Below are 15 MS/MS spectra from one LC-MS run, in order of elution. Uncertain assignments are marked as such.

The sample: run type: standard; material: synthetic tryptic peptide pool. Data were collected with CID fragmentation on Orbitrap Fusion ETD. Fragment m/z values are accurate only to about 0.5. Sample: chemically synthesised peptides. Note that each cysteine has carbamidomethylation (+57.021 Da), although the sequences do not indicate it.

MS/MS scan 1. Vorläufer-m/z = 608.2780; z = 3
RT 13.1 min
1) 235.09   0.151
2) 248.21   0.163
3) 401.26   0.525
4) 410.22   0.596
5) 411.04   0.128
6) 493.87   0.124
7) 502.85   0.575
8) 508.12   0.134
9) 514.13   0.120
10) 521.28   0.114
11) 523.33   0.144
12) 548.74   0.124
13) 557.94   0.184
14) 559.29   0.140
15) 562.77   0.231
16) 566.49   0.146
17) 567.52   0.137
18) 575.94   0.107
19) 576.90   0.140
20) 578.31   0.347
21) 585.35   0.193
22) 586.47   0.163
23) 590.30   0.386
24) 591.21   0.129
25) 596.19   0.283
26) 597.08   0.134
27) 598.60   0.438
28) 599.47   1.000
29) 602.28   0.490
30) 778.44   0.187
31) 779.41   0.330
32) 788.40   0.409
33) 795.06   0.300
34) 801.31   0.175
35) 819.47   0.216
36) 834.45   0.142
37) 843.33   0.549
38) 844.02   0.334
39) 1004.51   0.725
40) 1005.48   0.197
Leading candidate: HPSSAHSDPESLGGTDTK (prob. 90%)
Mods: none; Monoisotopic mass: 1821.8129 Da; Neutral mass: 1821.812 Da; Order not shown by the fragments: S3-D8, P9-E10, S11-L12, G14-D16, T17-K18
Ions assigned: b2 = 235.09, y2 = 248.21, b8^2+ = 410.22, y10-18^2+ = 493.87, y10^2+ = 502.85, y5 = 521.28, b10^2+ = 523.33, b11-18^2+ = 557.94, y17^3+ = 562.77, y6 = 578.31, parent-18^3+ = 602.28, y8 = 778.44, b16-18^2+ = 779.41, b16^2+ = 788.40, y16^2+ = 795.06, b8-18 = 801.31, b8 = 819.47, y17-18^2+ = 834.45, y17^2+ = 843.33, y10 = 1004.51, y10 M+1 = 1005.48

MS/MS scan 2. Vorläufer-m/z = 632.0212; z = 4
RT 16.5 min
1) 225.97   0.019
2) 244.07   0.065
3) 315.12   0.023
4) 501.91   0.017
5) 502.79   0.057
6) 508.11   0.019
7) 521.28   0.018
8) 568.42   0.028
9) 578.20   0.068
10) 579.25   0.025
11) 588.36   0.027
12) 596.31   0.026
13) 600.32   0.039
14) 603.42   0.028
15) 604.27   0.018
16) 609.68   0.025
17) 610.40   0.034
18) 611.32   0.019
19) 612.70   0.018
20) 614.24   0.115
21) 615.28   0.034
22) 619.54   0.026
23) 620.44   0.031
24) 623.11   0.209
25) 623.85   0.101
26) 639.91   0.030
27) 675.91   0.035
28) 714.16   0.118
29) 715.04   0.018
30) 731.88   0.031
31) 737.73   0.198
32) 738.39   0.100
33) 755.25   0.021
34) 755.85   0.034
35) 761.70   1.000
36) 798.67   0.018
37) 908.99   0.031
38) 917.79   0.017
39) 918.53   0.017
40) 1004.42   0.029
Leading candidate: DQAADSDHPSSAHSDPESLGGTDTK (prob. 90%)
Mods: none; Monoisotopic mass: 2524.0586 Da; Neutral mass: 2524.056 Da; Order not shown by the fragments: D1-Q2, D5-S6, D7-D15, P16-L19, G20-K25
Ions assigned: b2 = 244.07, b3 = 315.12, y10^2+ = 502.79, y6 = 578.20, y6 M+1 = 579.25, b6 = 588.36, y21^3+ = 714.16, y22^3+ = 737.73, b15^2+ or y23^3+ = 761.70, b18-18^2+ = 908.99, y10 = 1004.42

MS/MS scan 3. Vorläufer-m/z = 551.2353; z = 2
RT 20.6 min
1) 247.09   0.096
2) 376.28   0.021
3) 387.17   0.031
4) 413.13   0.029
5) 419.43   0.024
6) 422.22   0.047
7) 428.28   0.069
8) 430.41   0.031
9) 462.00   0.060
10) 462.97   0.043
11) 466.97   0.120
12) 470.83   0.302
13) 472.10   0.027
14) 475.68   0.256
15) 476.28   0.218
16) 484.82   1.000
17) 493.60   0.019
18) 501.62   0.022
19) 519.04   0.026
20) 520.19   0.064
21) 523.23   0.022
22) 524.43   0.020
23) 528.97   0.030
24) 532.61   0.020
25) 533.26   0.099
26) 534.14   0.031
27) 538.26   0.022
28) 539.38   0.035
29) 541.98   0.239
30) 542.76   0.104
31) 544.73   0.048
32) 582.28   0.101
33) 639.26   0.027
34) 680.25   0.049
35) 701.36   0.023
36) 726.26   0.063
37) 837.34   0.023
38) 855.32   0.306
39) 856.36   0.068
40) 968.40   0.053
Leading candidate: GNHLCGSELD (prob. 99%)
Mods: only the fixed ones; Monoisotopic mass: 1100.4557 Da; Neutral mass: 1100.456 Da; Order not shown by the fragments: G1-L4
Ions assigned: y2 = 247.09, y3 = 376.28, b4 = 422.22, b9-18^2+ = 475.68, b9^2+ = 484.82, y5 = 520.19, parent-18^2+ = 541.98, b5 = 582.28, b6 = 639.26, y6 = 680.25, b7 = 726.26, b8-18 = 837.34, b8 = 855.32, b8 M+1 = 856.36, b9 = 968.40

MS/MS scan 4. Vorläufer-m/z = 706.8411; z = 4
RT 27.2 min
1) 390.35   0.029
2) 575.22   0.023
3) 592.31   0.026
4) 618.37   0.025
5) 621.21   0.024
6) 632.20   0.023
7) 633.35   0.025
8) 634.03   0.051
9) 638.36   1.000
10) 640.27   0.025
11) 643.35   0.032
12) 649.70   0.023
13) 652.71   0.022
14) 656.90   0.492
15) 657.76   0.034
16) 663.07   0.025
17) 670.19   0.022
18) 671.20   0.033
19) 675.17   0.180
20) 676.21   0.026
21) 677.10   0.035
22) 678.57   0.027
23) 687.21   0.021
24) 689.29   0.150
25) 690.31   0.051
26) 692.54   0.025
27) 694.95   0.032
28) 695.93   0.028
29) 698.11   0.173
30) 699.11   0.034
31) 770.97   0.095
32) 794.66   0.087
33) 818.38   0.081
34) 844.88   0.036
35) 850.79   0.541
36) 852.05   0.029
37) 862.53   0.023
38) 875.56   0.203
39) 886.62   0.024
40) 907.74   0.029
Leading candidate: SAGSPALSESSSSQALSPAPSNGESFRSK isolated at M+1 (prob. 35%)
Neutral mass: 2823.335 Da (M+1 peak)
Ions assigned: y3 = 390.35, b8 = 671.20

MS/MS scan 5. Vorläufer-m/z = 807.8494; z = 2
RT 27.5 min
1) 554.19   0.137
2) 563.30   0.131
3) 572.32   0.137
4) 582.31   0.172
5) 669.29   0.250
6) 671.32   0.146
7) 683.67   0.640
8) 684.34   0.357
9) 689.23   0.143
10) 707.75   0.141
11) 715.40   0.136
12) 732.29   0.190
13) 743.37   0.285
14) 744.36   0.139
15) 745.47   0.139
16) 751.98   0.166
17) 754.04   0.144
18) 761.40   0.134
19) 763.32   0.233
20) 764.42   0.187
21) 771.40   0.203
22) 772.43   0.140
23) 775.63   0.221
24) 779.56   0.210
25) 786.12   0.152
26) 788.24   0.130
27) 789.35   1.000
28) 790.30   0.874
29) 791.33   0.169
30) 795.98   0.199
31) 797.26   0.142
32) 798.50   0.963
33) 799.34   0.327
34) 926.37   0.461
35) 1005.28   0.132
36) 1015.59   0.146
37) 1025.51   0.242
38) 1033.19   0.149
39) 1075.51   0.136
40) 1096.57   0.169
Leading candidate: EACASAVEQSFQCK (prob. 99%)
Mods: only the fixed ones; Monoisotopic mass: 1613.6814 Da; Neutral mass: 1613.684 Da; Order not shown by the fragments: A2-S5, F11-K14
Ions assigned: b6-18 = 572.32, y4 = 582.31, y5 = 669.29, b7-18 = 671.32, b7 = 689.23, y13^2+ = 743.37, y6 = 797.26, parent-18^2+ = 798.50, y7 = 926.37, y8 = 1025.51, y9 = 1096.57

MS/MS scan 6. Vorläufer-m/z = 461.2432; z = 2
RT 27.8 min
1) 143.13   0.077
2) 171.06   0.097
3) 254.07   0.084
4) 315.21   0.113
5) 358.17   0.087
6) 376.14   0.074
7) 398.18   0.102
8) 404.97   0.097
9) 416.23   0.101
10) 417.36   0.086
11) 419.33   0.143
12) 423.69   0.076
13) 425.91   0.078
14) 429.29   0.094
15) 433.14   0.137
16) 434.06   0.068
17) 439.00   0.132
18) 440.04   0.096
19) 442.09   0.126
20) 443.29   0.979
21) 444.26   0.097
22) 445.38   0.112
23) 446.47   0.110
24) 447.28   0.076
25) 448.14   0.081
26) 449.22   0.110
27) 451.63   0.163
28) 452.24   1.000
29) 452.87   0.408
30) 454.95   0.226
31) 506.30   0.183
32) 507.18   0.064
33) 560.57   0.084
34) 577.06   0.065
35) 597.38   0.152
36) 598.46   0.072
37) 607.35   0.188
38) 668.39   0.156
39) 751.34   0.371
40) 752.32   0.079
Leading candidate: GLGSTSPFR (prob. 99%)
Mods: none; Monoisotopic mass: 920.4716 Da; Neutral mass: 920.472 Da; Order not shown by the fragments: G1-L2, G3-S4, P7-R9
Ions assigned: a2 = 143.13, b2 = 171.06, b4 = 315.21, y7^2+ = 376.14, b5-18 = 398.18, b5 = 416.23, y3 = 419.33, y8-18^2+ = 423.69, parent-18^2+ = 452.24, y4 = 506.30, y4 M+1 = 507.18, y5 = 607.35, y7 = 751.34, y7 M+1 = 752.32

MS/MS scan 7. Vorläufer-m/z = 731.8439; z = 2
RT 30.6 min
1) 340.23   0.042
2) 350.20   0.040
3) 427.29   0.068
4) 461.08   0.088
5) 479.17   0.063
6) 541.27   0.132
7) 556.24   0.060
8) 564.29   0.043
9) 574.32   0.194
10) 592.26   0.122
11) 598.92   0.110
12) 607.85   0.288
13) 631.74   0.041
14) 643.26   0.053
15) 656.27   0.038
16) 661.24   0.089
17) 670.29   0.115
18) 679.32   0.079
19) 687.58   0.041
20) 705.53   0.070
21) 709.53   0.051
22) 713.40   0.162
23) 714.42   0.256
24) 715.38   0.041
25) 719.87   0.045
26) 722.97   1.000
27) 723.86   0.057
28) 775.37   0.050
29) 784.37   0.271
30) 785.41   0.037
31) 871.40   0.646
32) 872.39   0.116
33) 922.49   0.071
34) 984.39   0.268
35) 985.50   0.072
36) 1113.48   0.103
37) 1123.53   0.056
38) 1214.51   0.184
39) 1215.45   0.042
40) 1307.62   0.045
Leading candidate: TFTELSNENSALH (prob. 99%)
Mods: none; Monoisotopic mass: 1461.6736 Da; Neutral mass: 1461.673 Da; Order not shown by the fragments: T1-F2, A11-L12
Ions assigned: y3 = 340.23, b3 = 350.20, y4 = 427.29, b4-18 = 461.08, b4 = 479.17, y5 = 541.27, a5 = 564.29, b5-18 = 574.32, b5 = 592.26, y11-18^2+ = 598.92, y11^2+ = 607.85, b6-18 = 661.24, y6 = 670.29, b6 = 679.32, parent-18^2+ = 722.97, b7-18 = 775.37, y7 = 784.37, y7 M+1 = 785.41, y8 = 871.40, y8 M+1 = 872.39, b8 = 922.49, y9 = 984.39, y9 M+1 = 985.50, y10 = 1113.48, b10 = 1123.53, y11 = 1214.51, y11 M+1 = 1215.45, b12 = 1307.62

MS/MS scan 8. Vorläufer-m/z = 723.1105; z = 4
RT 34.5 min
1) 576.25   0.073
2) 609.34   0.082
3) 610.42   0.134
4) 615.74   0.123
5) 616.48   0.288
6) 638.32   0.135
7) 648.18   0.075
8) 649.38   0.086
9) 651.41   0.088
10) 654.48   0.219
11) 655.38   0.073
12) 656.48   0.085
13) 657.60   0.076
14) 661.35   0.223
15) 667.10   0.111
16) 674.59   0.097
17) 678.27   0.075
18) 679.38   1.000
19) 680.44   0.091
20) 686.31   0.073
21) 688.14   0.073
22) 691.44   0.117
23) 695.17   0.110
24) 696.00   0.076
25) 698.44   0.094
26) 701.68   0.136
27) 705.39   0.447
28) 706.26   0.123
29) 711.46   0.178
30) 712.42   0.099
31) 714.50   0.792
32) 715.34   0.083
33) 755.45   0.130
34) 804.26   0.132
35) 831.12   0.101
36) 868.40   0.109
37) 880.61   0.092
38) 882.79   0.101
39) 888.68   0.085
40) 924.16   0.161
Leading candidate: LLDHGAGINTHSNEFKESALTLACYK (prob. 90%)
Mods: only the fixed ones; Monoisotopic mass: 2888.4127 Da; Neutral mass: 2888.413 Da; Order not shown by the fragments: L1-I8, N9-F15, K16-L20, L22-K26
Ions assigned: y5 = 654.48, y5 M+1 = 655.38, y18^3+ = 705.39, y6 = 755.45, b15^2+ = 804.26, y7 or b16^2+ = 868.40

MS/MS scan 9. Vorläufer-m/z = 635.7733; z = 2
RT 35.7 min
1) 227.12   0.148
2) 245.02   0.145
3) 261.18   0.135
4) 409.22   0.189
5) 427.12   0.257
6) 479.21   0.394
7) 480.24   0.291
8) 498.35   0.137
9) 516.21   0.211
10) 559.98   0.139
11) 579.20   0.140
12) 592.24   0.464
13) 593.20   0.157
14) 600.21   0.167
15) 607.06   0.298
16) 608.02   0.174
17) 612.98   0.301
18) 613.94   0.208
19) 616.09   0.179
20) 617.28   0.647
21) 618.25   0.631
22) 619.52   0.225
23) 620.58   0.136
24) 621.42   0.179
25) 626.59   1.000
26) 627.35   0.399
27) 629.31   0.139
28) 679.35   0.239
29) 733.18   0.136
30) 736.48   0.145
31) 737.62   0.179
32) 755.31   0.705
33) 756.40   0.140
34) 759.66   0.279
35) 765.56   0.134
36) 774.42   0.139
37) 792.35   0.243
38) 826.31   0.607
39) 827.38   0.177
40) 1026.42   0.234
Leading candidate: DESLAYIYHC (prob. 99%)
Mods: only the fixed ones; Monoisotopic mass: 1269.5336 Da; Neutral mass: 1269.532 Da; Order not shown by the fragments: D1-E2, S3-L4, Y8-C10
Ions assigned: b2-18 = 227.12, b2 = 245.02, b4-18 = 427.12, y3 = 479.21, b5 = 516.21, y4 = 592.24, y4 M+1 = 593.20, parent-18^2+ = 626.59, b6 = 679.35, y5 = 755.31, y5 M+1 = 756.40, b7-18 = 774.42, b7 = 792.35, y6 = 826.31, y6 M+1 = 827.38, y8 = 1026.42

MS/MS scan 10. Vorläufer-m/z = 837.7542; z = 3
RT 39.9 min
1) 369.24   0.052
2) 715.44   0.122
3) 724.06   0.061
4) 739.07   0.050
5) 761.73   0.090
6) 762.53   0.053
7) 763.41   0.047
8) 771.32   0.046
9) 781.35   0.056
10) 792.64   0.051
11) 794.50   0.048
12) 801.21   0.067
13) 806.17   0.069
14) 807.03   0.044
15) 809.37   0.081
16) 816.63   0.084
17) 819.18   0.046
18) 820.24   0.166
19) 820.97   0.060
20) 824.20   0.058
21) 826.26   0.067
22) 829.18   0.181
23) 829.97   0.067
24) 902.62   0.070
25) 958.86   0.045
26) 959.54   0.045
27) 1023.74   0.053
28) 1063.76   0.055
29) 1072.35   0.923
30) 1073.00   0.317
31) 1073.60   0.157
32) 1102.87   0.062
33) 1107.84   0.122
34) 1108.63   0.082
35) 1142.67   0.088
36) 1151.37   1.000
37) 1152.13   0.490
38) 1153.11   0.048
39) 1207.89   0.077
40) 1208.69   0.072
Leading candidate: PLSAPELELDQAGENSVANWRSK (prob. 90%)
Mods: none; Monoisotopic mass: 2510.2401 Da; Neutral mass: 2510.241 Da; Order not shown by the fragments: E6-L9, Q11-K23
Ions assigned: b4 = 369.24, y13^2+ = 724.06, y21-18^3+ or y6 = 761.73, y14^2+ = 781.35, a8 = 809.37, y15-18^2+ = 829.18, y18^2+ = 1023.74, y19^2+ = 1072.35, y20^2+ = 1107.84, y21^2+ = 1151.37, y22^2+ = 1207.89

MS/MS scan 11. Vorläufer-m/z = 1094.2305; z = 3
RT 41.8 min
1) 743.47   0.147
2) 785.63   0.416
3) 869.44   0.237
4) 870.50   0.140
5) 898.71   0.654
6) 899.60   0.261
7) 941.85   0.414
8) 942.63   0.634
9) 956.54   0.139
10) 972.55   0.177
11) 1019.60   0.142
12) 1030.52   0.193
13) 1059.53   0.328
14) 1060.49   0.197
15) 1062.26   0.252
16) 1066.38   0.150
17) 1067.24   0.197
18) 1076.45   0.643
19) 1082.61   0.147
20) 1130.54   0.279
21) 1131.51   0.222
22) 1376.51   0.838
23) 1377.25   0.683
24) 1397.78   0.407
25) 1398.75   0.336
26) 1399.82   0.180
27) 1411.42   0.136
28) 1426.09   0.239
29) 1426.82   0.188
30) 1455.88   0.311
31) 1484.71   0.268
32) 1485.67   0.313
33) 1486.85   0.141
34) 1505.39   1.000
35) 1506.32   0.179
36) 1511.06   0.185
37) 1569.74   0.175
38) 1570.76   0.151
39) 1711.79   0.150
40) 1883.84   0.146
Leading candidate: MQAVVPLN(deam)KMTAISPEPQTLASTEQNEVPR (prob. 40%) or MQ(deam)AVVPLNKMTAISPEPQTLASTEQNEVPR (prob. 15%) or MQAVVPLNKMTAISPEPQ(deam)TLASTEQNEVPR (prob. 15%) or MQAVVPLNKMTAISPEPQTLASTEQNEVPR isolated at M+1 (prob. 10%)
Neutral mass: 3279.670 Da
Ions assigned (first sequence): b14^2+ = 743.47, y14^2+ = 785.63, y16^2+ = 898.71, y17^2+ = 941.85, y8 = 972.55, b19^2+ = 1019.60, y9 = 1059.53, y9 M+1 = 1060.49, b20-18^2+ = 1067.24, b20^2+ = 1076.45, y10 = 1130.54, y10 M+1 = 1131.51, y25^2+ = 1376.51, y26^2+ = 1426.09, b27^2+ = 1455.88, b14 = 1485.67, b14 M+1 = 1486.85, b28^2+ = 1505.39, y28^2+ = 1511.06, y14 = 1569.74, y14 M+1 = 1570.76, b16 = 1711.79

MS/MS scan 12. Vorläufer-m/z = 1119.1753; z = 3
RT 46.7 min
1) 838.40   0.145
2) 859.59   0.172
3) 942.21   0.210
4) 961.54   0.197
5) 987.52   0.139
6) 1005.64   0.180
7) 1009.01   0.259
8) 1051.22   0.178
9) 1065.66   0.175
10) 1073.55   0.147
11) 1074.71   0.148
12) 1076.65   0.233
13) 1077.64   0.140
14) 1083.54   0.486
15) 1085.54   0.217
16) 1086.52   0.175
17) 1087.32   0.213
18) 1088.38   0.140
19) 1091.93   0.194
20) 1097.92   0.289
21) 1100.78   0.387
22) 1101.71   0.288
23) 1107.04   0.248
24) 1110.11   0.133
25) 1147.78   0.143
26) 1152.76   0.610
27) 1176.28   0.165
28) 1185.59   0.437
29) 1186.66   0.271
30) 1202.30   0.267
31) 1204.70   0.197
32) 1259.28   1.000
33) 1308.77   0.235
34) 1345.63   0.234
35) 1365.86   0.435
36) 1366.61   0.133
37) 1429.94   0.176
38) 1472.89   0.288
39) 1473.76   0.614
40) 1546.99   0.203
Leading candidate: M(ox)DFSQNVNVSSLSGHNYLCPNDWLLNEGK isolated at M+1 (prob. 80%)
Neutral mass: 3354.504 Da (M+1 peak)
Ions assigned: b7 = 838.40, y7 or y14-18^2+ = 859.59, b18^2+ = 1005.64, y17^2+ = 1009.01, y18^2+ = 1065.66, b19-18^2+ = 1076.65, b19^2+ = 1085.54, y20^2+ = 1152.76, y10 = 1185.59, y10 M+1 = 1186.66, y21^2+ = 1202.30, y22^2+ = 1259.28, y23^2+ = 1308.77, y11 = 1345.63, y24^2+ = 1365.86, y25^2+ = 1429.94, y27^2+ = 1546.99

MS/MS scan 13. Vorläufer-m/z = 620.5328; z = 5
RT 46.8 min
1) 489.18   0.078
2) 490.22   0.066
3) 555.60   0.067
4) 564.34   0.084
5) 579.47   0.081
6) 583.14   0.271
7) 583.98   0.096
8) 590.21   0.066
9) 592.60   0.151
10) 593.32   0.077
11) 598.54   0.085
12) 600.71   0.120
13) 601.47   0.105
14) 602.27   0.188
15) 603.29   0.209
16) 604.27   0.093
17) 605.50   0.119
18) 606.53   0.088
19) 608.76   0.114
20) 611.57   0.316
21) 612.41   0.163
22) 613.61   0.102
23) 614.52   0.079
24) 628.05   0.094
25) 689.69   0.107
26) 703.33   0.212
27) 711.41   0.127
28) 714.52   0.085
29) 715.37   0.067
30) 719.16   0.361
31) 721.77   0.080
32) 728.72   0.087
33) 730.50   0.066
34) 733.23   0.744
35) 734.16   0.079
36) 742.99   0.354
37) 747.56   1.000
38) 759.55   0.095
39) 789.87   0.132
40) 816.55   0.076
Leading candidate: M(ox)PNPRPGKPSAPSLALGPSPGASPSWRAAPK isolated at M+3 (prob. 50%)
Neutral mass: 3097.628 Da (M+3 peak)
Ions assigned: y6-17 = 711.41, y15^2+ = 733.23, b15^2+ = 759.55, y16^2+ = 789.87

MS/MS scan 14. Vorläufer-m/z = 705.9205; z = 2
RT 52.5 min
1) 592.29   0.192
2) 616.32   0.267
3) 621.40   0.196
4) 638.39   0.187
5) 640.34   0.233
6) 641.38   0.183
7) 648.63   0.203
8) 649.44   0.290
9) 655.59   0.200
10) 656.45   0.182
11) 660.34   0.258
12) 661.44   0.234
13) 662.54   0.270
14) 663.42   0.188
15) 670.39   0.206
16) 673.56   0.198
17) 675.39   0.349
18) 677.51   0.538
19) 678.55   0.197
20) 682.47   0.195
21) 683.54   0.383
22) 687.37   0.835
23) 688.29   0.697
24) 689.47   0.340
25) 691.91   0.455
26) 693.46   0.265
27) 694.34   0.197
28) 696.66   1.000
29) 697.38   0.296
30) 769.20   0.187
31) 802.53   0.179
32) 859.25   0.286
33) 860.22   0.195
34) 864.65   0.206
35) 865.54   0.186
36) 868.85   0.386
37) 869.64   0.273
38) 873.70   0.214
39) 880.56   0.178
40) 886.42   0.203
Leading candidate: AIVLQILEENIR (prob. 25%)
Neutral mass: 1409.826 Da
Ions assigned: b6-17 = 621.40, b6 = 638.39, y5 = 660.34, parent-18^2+ = 696.66, b8 = 880.56, y7 = 886.42

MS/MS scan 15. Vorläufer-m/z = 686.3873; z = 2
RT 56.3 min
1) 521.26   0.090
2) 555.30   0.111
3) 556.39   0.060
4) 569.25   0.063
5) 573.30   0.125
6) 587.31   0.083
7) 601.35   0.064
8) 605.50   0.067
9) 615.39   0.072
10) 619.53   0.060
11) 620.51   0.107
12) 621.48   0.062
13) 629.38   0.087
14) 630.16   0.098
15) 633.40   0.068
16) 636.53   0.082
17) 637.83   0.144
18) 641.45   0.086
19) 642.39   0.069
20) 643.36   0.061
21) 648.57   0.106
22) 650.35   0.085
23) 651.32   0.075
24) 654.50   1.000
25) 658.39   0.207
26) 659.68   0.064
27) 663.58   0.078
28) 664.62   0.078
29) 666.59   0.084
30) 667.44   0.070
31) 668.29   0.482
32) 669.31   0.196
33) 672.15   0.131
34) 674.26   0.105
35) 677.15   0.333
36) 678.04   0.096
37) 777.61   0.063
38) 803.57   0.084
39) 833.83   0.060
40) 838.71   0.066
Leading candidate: no reliable match
Neutral mass: 1370.760 Da